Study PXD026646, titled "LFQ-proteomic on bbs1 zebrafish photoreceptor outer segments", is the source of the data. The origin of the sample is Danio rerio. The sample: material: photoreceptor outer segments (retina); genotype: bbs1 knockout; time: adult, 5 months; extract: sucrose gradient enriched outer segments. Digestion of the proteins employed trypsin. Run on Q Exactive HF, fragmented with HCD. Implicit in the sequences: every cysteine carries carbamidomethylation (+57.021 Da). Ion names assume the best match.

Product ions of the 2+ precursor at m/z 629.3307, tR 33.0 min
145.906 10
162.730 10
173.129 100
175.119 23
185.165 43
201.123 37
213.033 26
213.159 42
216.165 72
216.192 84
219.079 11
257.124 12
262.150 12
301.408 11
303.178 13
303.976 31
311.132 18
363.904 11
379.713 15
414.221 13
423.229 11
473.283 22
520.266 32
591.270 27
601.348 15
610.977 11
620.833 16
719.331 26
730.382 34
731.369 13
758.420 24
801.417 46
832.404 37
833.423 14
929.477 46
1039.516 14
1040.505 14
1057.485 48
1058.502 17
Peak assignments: 175.12 [y1], 303.18 [y2], 473.28 [y4], 601.35 [y5], 730.38 [y6], 801.42 [y7], 929.48 [y8], 201.12 [b2], 1039.52 [y9-H2O], 1040.51 [y9-NH3], 520.27 [y9-H2O++], 173.13 [a2]
Candidate sequences:
1. SLQQAEQAVQR: 99%
Modified residues: none
Formula: C51H88N18O19
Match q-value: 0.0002
Protein match: Fatty-acid amide hydrolase 1 (faah, A8DRM1)
Location: 57-67
Taxon: Danio rerio
Measured neutral mass: 1256.647 Da